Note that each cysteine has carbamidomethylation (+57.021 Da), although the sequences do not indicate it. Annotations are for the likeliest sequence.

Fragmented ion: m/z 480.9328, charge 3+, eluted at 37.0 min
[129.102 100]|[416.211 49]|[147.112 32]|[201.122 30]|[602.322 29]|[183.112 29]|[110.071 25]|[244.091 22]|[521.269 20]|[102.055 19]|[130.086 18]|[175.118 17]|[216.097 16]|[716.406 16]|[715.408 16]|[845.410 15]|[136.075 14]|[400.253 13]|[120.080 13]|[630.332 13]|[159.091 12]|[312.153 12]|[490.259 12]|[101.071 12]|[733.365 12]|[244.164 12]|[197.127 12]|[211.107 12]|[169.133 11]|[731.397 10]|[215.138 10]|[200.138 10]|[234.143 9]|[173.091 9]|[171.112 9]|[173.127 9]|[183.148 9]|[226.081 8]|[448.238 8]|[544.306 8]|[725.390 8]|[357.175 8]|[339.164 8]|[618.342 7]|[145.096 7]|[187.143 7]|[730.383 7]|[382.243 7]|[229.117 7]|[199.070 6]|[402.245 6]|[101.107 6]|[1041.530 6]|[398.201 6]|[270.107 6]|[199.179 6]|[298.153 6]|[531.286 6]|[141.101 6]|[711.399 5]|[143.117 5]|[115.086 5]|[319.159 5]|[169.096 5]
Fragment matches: 129.102 y1-18, 416.211 y4, 147.112 y1, 521.269 y9^2, 130.086 y1-17, 845.410 y7, 400.253 b4, 159.091 immonium W, 312.153 PVD internal, 544.306 y5, 730.383 y6, 382.243 b4-18, 101.107 a1, 1041.530 y9, 398.201 y4-18, 270.107 PGD internal, 141.101 b3-18^2, 711.399 b7, 319.159 y3
Suggested sequence: KVATPVDWKPGDK, 99%
Elemental formula: C66H105N17O19; Calculated monoisotopic mass: 1439.7773 Da; Precursor error: -0.5 ppm; Bond coverage: 7 of 12; Protein: Peroxiredoxin-6 (prdx6, A0A671V7L5)
Likely interfering peptide: NEIAELNR [z=2] - 175.118 y1, 244.091 b2, 357.175 b3, 402.245 y3, 531.286 y4, 602.322 y5, 715.408 y6

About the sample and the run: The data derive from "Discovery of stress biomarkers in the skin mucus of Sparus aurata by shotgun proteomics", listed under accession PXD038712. This one is from Sparus aurata. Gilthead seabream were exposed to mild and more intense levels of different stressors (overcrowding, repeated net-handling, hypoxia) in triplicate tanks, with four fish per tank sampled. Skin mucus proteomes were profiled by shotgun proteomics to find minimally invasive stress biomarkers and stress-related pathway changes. Recorded for this sample: material: skin mucus; treatment: hypoxia. Proteins were subjected to digestion with trypsin. What were the spectra measured on? Q Exactive.